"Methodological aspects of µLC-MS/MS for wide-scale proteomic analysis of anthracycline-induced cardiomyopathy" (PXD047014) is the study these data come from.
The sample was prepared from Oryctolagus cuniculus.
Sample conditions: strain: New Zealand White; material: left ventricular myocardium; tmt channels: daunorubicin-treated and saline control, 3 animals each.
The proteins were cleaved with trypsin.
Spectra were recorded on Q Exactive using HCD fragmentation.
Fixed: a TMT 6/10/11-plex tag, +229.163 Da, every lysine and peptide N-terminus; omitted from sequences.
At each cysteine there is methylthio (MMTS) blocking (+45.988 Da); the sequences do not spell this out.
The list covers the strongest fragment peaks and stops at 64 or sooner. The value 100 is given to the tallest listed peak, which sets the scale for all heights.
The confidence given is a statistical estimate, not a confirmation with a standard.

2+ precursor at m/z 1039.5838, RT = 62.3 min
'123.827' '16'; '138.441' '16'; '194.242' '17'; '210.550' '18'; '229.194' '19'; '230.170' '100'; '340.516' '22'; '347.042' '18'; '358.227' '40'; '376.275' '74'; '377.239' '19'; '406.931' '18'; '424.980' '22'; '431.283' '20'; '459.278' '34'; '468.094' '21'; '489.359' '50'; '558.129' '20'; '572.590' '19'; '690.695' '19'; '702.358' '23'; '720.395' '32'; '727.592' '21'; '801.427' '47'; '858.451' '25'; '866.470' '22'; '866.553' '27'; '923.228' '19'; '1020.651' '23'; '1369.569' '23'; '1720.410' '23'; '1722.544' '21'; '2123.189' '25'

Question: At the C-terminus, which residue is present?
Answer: Residue: lysine (K).

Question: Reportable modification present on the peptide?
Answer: No.

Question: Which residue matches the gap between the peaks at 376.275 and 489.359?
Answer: Subtraction gives 113.084, which matches the residue mass of leucine or isoleucine (L/I) (113.084).

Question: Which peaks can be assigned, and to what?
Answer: 376.275 is y1, 489.359 is y2, 866.553 is y5, 358.227 is b1, 459.278 is b2, 702.358 is b5, 801.427 is b6, 858.451 is b7, 431.283 is a2, 230.170 is intact tag

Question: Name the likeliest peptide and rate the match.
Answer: QTGEGVGPQEYTLIK (99%)

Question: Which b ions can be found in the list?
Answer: b1, b2, b5, b6 and b7.

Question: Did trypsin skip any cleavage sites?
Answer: Zero.

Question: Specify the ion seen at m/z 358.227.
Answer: You are looking at b1 at m/z 358.227, which corresponds to the first residue (Q), charge 1+.